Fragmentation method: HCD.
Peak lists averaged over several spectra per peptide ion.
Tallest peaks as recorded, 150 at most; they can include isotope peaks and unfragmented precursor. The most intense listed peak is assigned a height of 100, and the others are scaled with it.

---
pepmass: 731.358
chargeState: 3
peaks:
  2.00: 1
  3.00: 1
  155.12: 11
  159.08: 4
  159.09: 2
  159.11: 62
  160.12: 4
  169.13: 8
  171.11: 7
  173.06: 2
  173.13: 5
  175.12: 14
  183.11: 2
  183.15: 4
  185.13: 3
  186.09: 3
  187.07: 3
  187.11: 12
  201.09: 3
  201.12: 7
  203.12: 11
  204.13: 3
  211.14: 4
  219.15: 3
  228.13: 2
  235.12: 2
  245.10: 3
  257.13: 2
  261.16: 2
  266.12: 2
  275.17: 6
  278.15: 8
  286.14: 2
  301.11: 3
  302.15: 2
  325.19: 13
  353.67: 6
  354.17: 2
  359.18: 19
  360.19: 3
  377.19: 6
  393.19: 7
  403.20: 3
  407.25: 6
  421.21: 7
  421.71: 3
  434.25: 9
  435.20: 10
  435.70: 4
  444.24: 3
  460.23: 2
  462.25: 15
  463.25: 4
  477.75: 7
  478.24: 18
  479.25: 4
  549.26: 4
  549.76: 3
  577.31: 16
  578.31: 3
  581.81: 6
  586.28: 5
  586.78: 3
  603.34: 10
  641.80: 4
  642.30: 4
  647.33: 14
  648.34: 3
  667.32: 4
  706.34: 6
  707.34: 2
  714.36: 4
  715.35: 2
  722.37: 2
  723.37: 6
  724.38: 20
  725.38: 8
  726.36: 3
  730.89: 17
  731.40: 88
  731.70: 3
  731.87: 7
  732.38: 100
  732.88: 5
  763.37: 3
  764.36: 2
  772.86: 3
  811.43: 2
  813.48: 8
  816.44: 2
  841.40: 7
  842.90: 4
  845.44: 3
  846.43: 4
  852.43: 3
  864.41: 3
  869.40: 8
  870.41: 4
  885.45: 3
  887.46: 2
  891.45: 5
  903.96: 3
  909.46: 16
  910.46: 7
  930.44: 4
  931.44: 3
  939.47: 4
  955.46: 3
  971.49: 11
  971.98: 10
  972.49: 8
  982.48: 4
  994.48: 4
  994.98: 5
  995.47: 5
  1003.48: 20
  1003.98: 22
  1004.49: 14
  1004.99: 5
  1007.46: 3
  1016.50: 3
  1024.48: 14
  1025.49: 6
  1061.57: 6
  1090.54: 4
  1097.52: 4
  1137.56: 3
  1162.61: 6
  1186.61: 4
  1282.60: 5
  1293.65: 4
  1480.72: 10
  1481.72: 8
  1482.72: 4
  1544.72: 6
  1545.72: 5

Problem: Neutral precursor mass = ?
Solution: The value is 2191.052 Da, the product of (m/z − 1.00728) and 3.

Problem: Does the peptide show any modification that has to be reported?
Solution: Yes, as follows: oxidation on M8 and oxidation on W17.

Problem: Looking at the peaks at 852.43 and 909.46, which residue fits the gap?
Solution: Taking the difference yields 57.03, in agreement with glycine (G), residue mass 57.02.

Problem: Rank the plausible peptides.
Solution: SVPVQHPM[+15.9949]YIDGQFVTW[+15.9949]R (fairly confident, 95%)

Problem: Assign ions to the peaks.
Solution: imm W at 159.09 | a2 at 159.11 | a2 isotope at 160.12 | y1 at 175.12 | b2 at 187.11 | int(IDG) at 286.14 | int(DGQ) at 301.11 | int(PVQ) at 325.19 | y2-H2O at 359.18 | y2-H2O isotope at 360.19 | y2 at 377.19 | int(VTW[+15.9949]) at 403.20 | y3-H2O at 460.23 | int(PVQH) at 462.25 | int(PVQH) isotope at 463.25 | y3 at 478.24 | y3 isotope at 479.25 | y4 at 577.31 | y4 isotope at 578.31 | int(PVQHPM[+15.9949]) at 706.34 | int(PVQHPM[+15.9949]) isotope at 707.34 | y5 at 724.38 | y5 isotope at 725.38 | y12++ at 772.86 | y13++ at 841.40 | y6 at 852.43 | y7-H2O at 891.45 | y7 at 909.46 | y7 isotope at 910.46 | y16-CH4SO++ at 971.49 | y16-CH4SO++ isotope at 971.98 | y16-CH4SO++ 2nd isotope at 972.49 | y16-H2O++ at 994.48 | y16-H2O++ isotope at 994.98 | y16-H2O++ 2nd isotope at 995.47 | y16++ at 1003.48 | y16++ isotope at 1003.98 | y16++ 2nd isotope at 1004.49 | y16++ 3rd isotope at 1004.99 | y8-NH3 at 1007.46 | y8 at 1024.48 | y8 isotope at 1025.49 | y9 at 1137.56 | y12-CH4SO at 1480.72 | y12-CH4SO isotope at 1481.72 | y12-CH4SO 2nd isotope at 1482.72 | y12 at 1544.72 | y12 isotope at 1545.72

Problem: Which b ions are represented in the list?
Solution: b2.

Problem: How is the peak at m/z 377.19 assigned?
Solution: The annotation at m/z 377.19 is y2, which stands for the last 2 residues (WR), charge 1+.

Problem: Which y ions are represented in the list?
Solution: y1, y2, y3, y4, y5, y6, y7, y8, y9, y12, y13 and y16.